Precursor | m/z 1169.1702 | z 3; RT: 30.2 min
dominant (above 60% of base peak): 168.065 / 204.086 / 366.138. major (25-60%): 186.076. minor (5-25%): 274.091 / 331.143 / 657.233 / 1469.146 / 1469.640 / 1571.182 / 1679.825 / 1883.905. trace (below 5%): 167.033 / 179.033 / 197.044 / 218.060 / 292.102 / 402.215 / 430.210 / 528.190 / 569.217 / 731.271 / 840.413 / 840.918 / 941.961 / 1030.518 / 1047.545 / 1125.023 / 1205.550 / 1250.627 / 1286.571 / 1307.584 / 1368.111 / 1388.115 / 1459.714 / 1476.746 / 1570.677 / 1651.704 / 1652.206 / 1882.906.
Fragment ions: y(9) 1047.545, b(2) 218.060, b(3) 331.143, b(4) 430.210, y(9)-NH3 1030.518, a(4) 402.215, HexNAc-2H2O oxonium 168.065, HexNAc-H2O oxonium 186.076, HexNAc oxonium 204.086, HexHexNAc oxonium 366.138, Hex2HexNAc oxonium 528.190, Y1++ 840.413, Y2++ 941.961, Y0 1476.746, Y1 1679.825, Y2 1882.906, Y1++ isotope 840.918, Y2 isotope 1883.905
Proposed sequence: C[Carbamidomethyl]GLVPVLAENYNK with an N-glycan of about 2029 Da, composition not settled (90%)

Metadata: Sample conditions: material: plasma. Protease: trypsin. Fragmented by HCD.